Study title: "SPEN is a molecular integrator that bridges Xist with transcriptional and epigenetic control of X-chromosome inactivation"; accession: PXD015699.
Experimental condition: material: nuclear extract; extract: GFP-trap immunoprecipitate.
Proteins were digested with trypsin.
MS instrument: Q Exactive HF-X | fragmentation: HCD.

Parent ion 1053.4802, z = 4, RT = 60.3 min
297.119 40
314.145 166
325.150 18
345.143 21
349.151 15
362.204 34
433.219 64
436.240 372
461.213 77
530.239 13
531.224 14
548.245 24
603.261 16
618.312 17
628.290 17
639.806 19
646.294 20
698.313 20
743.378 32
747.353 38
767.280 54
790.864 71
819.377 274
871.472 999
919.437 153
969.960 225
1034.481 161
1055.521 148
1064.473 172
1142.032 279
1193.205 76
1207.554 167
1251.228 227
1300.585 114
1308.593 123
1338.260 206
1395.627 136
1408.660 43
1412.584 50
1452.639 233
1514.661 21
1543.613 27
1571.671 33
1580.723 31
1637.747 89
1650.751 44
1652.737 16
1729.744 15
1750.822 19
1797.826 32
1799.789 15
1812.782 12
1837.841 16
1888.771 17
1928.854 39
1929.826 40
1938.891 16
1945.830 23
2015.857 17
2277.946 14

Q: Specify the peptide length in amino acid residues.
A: 40 residues in total.

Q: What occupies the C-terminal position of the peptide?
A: K = lysine.

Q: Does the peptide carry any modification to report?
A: Negative.

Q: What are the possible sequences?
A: AQNFSSGSREPFSGPTFMSQETSLGSSQYEDPRGAQSAGK, probability 0.99

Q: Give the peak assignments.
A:
362.20 y4
618.31 y7 +GAQ
871.47 y9 +PR
436.24 y9 2+
639.81 y12 2+ +YED
747.35 y14 2+ +SQ
1580.72 y15 +S
790.86 y15 2+
1637.75 y16 +G
819.38 y16 2+
1750.82 y17 +L
1837.84 y18 +S
919.44 y18 2+
1938.89 y19 +T
969.96 y19 2+
1034.48 y20 2+ +E
1142.03 y22 2+ +SQ
1207.55 y23 2+ +M
1408.66 y27 2+
314.15 b3 +AQN
461.21 b4 +F
548.25 b5 +S
1064.47 b10
1308.59 b12 +PF
1395.63 b13 +S
698.31 b13 2+
1452.64 b14 +G
1650.75 b16 +PT
1797.83 b17 +F
1928.85 b18 +M
297.12 b3-NH3
530.24 b5-H2O
531.22 b5-NH3
646.29 b12-NH3 2+
433.22 a4
349.15 internal-NFS

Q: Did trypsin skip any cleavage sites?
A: After R9 and R33; 2 in total.